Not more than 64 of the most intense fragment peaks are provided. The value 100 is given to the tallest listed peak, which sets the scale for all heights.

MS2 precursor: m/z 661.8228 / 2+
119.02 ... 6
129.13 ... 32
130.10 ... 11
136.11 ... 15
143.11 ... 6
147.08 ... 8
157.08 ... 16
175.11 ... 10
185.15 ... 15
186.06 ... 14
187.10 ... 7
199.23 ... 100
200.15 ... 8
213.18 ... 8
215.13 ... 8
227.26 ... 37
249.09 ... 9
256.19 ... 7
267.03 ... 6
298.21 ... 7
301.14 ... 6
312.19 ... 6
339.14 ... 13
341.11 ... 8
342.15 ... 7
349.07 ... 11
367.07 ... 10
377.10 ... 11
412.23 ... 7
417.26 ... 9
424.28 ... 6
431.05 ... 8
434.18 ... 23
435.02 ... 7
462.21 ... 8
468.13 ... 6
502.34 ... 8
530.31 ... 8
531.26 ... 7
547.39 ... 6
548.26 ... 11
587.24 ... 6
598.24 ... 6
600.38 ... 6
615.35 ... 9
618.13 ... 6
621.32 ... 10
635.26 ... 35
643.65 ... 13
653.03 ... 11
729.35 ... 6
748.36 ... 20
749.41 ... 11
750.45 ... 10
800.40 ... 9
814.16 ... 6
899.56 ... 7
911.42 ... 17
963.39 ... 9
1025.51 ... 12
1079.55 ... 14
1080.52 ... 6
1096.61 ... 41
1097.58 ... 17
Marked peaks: 199.23 = a2; 1096.61 = y9; 227.26 = b2; 635.26 = y5; 434.18 = y3; 748.36 = y6; 911.42 = y7; 1097.58 = y9 M+1; 136.11 = immonium Y; 1079.55 = y9-NH3; 1025.51 = y8; 653.03 = parent-H2O++; 749.41 = y6 M+1; 548.26 = y4; 530.31 = y4-H2O; 298.21 = b3; 435.02 = y3 M+1; 412.23 = b4; 547.39 = a5; 1080.52 = y9-NH3 M+1
Peptide matches:
* LIANYISNHYD (very high)
Modifications: none | Monoisotopic mass: 1321.6303 Da | Matched intensity: 51% | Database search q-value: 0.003 | Source protein: Transcriptional regulator, RpiR family (Ccel_1734, B8I2U2) | Location: 27-37 | Protein's organism: Ruminiclostridium cellulolyticum | Observed mass: 1321.631 Da | Termini: one end was not made by the enzyme

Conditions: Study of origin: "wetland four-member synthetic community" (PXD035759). Recorded for this sample: organism: Ruminiclostridium cellulolyticum + Desulfovibrio vulgaris + Methanospirillum hungatei + Methanosaeta concilii; strain: H10 + Hildenborough + JF-1 + GP6; material: cells (quad-culture cell pellet); medium: modified VM medium with 10 g/L cellulose. The peptides come from proteins digested with trypsin. Run on LTQ Orbitrap Elite, fragmented with HCD. Fragment tolerance: 0.5 m/z.